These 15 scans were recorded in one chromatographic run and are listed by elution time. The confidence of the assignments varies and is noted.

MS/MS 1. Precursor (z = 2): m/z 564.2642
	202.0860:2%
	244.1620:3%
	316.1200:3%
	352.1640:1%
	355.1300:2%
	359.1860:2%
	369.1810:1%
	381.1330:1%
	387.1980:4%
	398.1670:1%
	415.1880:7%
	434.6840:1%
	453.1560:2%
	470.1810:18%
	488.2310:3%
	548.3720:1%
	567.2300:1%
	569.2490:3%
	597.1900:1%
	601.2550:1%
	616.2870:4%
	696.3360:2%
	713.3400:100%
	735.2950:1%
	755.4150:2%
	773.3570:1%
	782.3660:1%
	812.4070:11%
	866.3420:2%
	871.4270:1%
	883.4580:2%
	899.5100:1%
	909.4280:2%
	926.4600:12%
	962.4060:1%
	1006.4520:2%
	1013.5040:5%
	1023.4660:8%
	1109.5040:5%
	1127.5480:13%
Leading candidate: NSNVPQEDPK 99%
Theoretical neutral mass: 1126.5255 Da
Explained intensity: 75%
Cleavages seen: 8 of 9
Precursor neutral mass: 1126.514 Da
Stretches of unproven order: P9-K10
Marked peaks: {"y6": 713.3400, "int(PQED)": 470.1810, "y8": 926.4600, "y7": 812.4070, "b4": 415.1880, "y9": 1013.5040, "y5": 616.2870, "a4": 387.1980, "y2": 244.1620, "b3": 316.1200, "y4": 488.2310, "y8-NH3": 909.4280, "b2": 202.0860, "b8-H2O": 866.3420, "y3": 359.1860, "b4-NH3": 398.1670}

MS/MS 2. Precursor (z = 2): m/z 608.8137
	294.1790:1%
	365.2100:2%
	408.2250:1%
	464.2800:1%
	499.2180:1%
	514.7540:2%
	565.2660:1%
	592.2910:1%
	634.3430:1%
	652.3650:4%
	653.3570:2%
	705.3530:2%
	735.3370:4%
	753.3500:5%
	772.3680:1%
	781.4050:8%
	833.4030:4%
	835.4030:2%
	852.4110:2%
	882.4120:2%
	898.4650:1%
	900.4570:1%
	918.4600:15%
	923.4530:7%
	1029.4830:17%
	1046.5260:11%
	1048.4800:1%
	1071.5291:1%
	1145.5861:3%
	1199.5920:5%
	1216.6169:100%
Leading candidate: AVQHESTVAFK 99%
Theoretical neutral mass: 1215.6248 Da
Explained intensity: 89%
Cleavages seen: 8 of 10
Precursor neutral mass: 1215.613 Da
Stretches of unproven order: S6-T7, F10-K11
Marked peaks: {"parent": 1216.6169, "y9-NH3": 1029.4830, "y8": 918.4600, "y9": 1046.5260, "y7": 781.4050, "b9": 923.4530, "b7": 753.3500, "y6": 652.3650, "b7-H2O": 735.3370, "y10": 1145.5861, "b8-NH3": 835.4030, "y9-H2O(2+)": 514.7540, "b8": 852.4110, "y3": 365.2100, "y2": 294.1790, "b5": 565.2660, "y8-H2O": 900.4570, "y6-H2O": 634.3430, "y4": 464.2800}

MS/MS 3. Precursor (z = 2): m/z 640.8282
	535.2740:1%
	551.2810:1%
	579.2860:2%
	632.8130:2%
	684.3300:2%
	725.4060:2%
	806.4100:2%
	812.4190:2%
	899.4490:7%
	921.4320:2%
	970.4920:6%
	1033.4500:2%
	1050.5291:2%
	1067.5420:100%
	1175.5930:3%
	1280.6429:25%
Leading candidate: NVPASSHVNLDK 90%
Theoretical neutral mass: 1279.6521 Da
Explained intensity: 74%
Cleavages seen: 4 of 11
Precursor neutral mass: 1279.642 Da
Stretches of unproven order: N1-V2, S6-K12
Marked peaks: {"y10": 1067.5420, "y8": 899.4490, "y9": 970.4920, "int(PASSHV)": 579.2860, "y10-NH3": 1050.5291, "y7": 812.4190}

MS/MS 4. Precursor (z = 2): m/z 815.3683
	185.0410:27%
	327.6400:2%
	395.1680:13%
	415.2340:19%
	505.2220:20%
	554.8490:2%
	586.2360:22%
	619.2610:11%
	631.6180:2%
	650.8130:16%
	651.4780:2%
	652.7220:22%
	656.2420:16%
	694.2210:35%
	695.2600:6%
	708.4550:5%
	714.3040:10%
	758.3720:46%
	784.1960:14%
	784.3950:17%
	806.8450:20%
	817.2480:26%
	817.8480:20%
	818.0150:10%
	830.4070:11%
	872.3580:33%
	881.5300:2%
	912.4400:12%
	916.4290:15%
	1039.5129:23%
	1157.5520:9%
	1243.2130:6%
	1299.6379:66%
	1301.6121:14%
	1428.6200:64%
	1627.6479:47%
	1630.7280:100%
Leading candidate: no peptide assigned
Precursor neutral mass: 1628.722 Da

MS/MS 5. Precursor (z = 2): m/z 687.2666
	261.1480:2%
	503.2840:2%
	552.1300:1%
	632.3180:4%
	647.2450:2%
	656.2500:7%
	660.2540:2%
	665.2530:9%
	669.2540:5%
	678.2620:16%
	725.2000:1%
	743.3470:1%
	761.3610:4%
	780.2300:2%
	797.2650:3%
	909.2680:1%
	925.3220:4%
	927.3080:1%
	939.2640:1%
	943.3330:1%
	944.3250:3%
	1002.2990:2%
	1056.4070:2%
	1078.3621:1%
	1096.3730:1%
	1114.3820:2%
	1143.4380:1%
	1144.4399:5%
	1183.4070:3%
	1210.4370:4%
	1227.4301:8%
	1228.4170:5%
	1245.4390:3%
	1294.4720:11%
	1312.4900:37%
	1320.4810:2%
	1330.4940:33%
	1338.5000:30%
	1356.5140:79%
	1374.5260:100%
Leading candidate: ETSIEEEELNK + an iron(III) ion in place of three protons (+52.911 Da) (site open) 40%
Precursor neutral mass: 1372.519 Da
Marked peaks: {"parent-H2O(2+)": 678.2620, "b10": 1227.4301, "y5": 632.3180, "y7-H2O": 925.3220, "y6": 761.3610, "y8": 1056.4070, "y4": 503.2840, "y9": 1143.4380, "y6-H2O": 743.3470, "y7": 943.3330}

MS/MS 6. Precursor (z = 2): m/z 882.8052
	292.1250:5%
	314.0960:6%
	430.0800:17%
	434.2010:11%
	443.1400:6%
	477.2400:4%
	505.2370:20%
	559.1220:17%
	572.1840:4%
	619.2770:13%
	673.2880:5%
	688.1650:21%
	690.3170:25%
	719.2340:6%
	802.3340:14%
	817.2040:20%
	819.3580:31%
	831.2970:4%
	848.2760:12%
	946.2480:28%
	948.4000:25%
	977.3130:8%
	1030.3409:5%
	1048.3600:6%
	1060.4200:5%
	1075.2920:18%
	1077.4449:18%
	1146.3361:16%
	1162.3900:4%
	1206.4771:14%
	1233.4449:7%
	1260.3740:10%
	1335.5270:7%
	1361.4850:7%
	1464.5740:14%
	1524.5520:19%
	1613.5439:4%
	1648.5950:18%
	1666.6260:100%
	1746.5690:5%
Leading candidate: AAYQANAEEEEEES(ph)D 95%
Theoretical neutral mass: 1763.6047 Da
Explained intensity: 74%
Cleavages seen: 10 of 14
Precursor neutral mass: 1763.596 Da
Stretches of unproven order: A1-Q4, S14-D15
Marked peaks: {"b8": 819.3580, "y7": 946.2480, "b9": 948.4000, "b7": 690.3170, "y5": 688.1650, "y6": 817.2040, "b5": 505.2370, "y13-H3PO4": 1524.5520, "y8": 1075.2920, "b10": 1077.4449, "y3": 430.0800, "y4": 559.1220, "y9": 1146.3361, "b11": 1206.4771, "b13": 1464.5740, "b8-NH3": 802.3340, "b6": 619.2770, "y7-H3PO4": 848.2760, "b4": 434.2010, "y10": 1260.3740, "y8-H3PO4": 977.3130, "b12": 1335.5270, "y12-H3PO4": 1361.4850, "y11-H3PO4": 1233.4449, "y6-H3PO4": 719.2340, "y9-H3PO4": 1048.3600, "int(YQ)": 292.1250, "b7-NH3": 673.2880, "b10-NH3": 1060.4200, "y10-H3PO4": 1162.3900, "b14-H2O": 1613.5439, "a5": 477.2400}

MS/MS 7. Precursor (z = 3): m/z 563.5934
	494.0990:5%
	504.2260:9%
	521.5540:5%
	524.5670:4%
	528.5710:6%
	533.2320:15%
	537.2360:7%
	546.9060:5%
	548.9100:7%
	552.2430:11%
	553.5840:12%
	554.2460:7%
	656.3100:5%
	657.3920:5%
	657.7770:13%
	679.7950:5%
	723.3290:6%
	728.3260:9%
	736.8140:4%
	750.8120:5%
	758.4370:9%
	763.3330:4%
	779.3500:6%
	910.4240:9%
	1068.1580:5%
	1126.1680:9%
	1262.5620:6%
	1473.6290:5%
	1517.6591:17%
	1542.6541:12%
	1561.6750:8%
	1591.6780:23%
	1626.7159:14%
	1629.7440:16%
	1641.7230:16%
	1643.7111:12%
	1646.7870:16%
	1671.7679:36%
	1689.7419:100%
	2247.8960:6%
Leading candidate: no confident match
Precursor neutral mass: 1687.758 Da

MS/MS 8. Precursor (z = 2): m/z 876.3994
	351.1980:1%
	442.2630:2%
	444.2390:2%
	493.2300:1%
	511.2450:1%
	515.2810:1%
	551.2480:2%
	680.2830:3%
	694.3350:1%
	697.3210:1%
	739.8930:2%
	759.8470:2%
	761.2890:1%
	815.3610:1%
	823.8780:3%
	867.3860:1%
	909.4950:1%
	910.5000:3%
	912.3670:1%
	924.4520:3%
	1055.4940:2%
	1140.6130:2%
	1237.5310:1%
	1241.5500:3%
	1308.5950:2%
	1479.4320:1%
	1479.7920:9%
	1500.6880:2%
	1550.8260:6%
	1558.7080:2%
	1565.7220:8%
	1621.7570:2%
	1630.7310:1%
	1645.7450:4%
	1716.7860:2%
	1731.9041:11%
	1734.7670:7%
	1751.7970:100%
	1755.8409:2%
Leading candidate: EGPINGEMTNGHAPLGAS 90%
Theoretical neutral mass: 1750.7944 Da
Explained intensity: 70%
Cleavages seen: 8 of 17
Precursor neutral mass: 1750.784 Da
Stretches of unproven order: E1-G2, P3-N5, G6-E7, T9-H12, P14-L15, G16-A17
Marked peaks: {"parent": 1751.7970, "y16": 1565.7220, "b7-NH3": 680.2830, "b17(2+)": 823.8780, "y13": 1241.5500, "y10": 924.4520, "b15-H2O": 1500.6880, "y11": 1055.4940, "b16-NH3": 1558.7080, "b15(2+)": 759.8470, "b6-NH3": 551.2480, "y5": 444.2390, "b5": 511.2450, "b12": 1237.5310, "y6": 515.2810, "b7": 697.3210, "b17-NH3(2+)": 815.3610, "b9-NH3": 912.3670, "parent-H2O(2+)": 867.3860, "b5-H2O": 493.2300}

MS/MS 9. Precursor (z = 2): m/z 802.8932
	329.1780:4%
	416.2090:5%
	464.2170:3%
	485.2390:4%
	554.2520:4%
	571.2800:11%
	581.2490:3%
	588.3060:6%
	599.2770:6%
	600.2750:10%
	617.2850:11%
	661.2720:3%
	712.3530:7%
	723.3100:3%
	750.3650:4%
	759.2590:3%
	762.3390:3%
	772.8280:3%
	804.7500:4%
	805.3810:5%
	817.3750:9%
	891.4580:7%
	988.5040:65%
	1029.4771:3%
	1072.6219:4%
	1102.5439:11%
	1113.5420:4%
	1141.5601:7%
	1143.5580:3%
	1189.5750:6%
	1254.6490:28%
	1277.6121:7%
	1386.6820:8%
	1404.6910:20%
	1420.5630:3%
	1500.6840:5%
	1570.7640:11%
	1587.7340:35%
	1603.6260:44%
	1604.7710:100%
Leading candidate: SLQSSNPPNFDSAIK 90%
Theoretical neutral mass: 1603.7842 Da
Explained intensity: 51%
Cleavages seen: 6 of 14
Precursor neutral mass: 1603.772 Da
Stretches of unproven order: S1-L2, P8-K15
Marked peaks: {"parent": 1604.7710, "y9": 988.5040, "y13": 1404.6910, "y10": 1102.5439, "b6": 617.2850, "y8": 891.4580, "b6-H2O": 599.2770, "y11": 1189.5750, "b4": 416.2090, "b3": 329.1780, "y14-H2O(2+)": 750.3650, "b5-H2O": 485.2390}

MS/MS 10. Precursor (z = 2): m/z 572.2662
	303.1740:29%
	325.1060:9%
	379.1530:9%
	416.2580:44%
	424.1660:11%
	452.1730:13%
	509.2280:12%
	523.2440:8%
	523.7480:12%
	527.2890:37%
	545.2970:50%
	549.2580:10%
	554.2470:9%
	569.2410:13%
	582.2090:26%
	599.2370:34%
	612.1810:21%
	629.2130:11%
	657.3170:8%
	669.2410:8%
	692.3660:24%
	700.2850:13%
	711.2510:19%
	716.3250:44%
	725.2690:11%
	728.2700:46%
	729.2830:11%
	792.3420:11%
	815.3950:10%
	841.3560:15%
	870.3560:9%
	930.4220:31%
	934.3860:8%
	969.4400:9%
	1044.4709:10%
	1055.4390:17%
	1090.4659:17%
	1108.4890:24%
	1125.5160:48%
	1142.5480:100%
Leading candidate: VNDVFELQR plus an aluminium ion in place of three protons (+23.958 Da), site not determined 90%
Precursor neutral mass: 1142.518 Da
Marked peaks: {"y4": 545.2970, "b6": 728.2700, "y3": 416.2580, "y4-H2O": 527.2890, "b5": 599.2370, "y7": 930.4220, "y2": 303.1740, "b5-NH3": 582.2090, "y5": 692.3660, "b6-NH3": 711.2510, "b7": 841.3560, "b4": 452.1730, "a6": 700.2850, "y8": 1044.4709, "b8": 969.4400, "a3": 325.1060}

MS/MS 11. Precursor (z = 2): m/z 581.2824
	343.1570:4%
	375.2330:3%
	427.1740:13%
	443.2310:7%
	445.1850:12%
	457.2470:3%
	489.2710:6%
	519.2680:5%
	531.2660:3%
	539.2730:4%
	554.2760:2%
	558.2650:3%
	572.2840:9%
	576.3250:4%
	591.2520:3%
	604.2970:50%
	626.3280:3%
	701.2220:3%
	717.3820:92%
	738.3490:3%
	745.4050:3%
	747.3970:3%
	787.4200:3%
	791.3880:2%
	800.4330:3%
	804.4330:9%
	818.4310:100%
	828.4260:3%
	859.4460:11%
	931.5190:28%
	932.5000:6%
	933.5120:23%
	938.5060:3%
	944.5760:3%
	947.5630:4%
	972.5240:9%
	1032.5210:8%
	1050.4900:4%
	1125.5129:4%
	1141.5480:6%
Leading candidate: DDLTLDNLSR 99%
Theoretical neutral mass: 1160.5673 Da
Explained intensity: 70%
Cleavages seen: 6 of 9
Precursor neutral mass: 1160.550 Da
Stretches of unproven order: L8-R10
Marked peaks: {"y7": 818.4310, "y6": 717.3820, "y5": 604.2970, "y8": 931.5190, "b4-H2O": 427.1740, "b4": 445.1850, "parent-H2O(2+)": 572.2840, "y4": 489.2710, "int(LDN)": 343.1570, "y7-H2O": 800.4330, "y8-H2O(2+)": 457.2470, "b5": 558.2650, "y3": 375.2330}

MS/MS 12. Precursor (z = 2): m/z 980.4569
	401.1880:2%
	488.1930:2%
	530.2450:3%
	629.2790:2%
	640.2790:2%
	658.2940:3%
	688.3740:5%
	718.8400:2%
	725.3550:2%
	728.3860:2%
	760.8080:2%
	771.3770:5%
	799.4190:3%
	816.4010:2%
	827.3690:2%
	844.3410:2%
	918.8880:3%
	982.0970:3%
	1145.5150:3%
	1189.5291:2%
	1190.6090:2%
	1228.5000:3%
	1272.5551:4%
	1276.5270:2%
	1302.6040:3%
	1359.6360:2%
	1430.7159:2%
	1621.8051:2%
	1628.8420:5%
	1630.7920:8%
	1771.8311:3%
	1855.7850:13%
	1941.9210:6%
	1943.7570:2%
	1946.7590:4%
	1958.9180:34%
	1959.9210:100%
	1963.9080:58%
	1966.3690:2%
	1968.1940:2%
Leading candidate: ISEAEAGLDEEQPTIAMR 80%
Precursor neutral mass: 1958.899 Da
Marked peaks: {"parent": 1959.9210, "y15": 1630.7920, "b8": 771.3770, "y6": 688.3740, "b12": 1272.5551, "b5": 530.2450, "b7": 658.2940, "y7-NH3": 799.4190, "y11": 1302.6040, "y10": 1189.5291, "y13": 1430.7159, "y12": 1359.6360, "b7-H2O": 640.2790}

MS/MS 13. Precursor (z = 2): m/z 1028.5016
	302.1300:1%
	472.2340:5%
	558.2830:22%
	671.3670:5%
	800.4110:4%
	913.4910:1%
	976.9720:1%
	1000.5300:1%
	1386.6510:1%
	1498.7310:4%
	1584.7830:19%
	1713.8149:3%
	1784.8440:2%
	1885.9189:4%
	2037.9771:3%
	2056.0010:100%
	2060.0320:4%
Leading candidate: AVTAEPGDDLSSLEIPAENK 90%
Theoretical neutral mass: 2055.0008 Da
Explained intensity: 94%
Cleavages seen: 9 of 19
Precursor neutral mass: 2054.989 Da
Stretches of unproven order: A1-V2, P6-S11, P16-K20
Marked peaks: {"parent": 2056.0010, "y5": 558.2830, "y15": 1584.7830, "y6": 671.3670, "b5": 472.2340, "y7": 800.4110, "y18": 1885.9189, "b15": 1498.7310, "y16": 1713.8149, "y17": 1784.8440, "y8": 913.4910, "y9": 1000.5300}

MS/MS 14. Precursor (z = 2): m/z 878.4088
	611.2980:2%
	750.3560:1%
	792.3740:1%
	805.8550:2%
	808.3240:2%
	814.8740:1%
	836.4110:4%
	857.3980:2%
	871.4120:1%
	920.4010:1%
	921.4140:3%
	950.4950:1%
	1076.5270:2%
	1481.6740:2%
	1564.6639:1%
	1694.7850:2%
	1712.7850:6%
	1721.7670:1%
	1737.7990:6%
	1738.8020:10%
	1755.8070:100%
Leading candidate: GAQLADVVLPGAAYTEK with an iron(III) ion in place of three protons (+52.911 Da); the site is not settled 40%
Precursor neutral mass: 1754.803 Da
Marked peaks: {"parent": 1755.8070, "y8": 836.4110, "y15-NH3(2+)": 805.8550, "y14-H2O": 1481.6740, "y5": 611.2980, "b9": 920.4010, "y14(2+)": 750.3560}

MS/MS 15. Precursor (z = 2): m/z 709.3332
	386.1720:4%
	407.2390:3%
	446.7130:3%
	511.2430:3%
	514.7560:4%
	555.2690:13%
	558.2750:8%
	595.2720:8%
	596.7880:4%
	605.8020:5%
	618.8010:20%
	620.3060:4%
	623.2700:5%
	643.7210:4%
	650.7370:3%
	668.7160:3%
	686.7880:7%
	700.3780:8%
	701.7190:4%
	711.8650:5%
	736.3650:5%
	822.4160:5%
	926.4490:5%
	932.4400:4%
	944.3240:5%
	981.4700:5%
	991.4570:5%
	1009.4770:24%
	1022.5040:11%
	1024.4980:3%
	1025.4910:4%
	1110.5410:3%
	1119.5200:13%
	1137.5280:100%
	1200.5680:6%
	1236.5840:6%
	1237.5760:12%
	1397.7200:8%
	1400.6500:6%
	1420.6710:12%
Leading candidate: DPSSVHISWQVY 65%
Precursor neutral mass: 1416.652 Da
Marked peaks: {"b10": 1137.5280, "b9": 1009.4770, "b11(2+)": 618.8010, "b10-H2O": 1119.5200, "b11": 1236.5840, "b9-H2O": 991.4570, "b7": 736.3650, "b6": 623.2700, "a9": 981.4700}

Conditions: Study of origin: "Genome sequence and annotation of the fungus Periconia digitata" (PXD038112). The sample under study is from Periconia digitata. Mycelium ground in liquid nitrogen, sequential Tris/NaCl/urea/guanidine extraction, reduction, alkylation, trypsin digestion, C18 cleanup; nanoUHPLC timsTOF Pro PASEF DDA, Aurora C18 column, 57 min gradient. Experimental condition: strain: Y3 (CNCM I-4278); material: mycelium. The protease used was trypsin. The spectra were recorded on timsTOF Pro.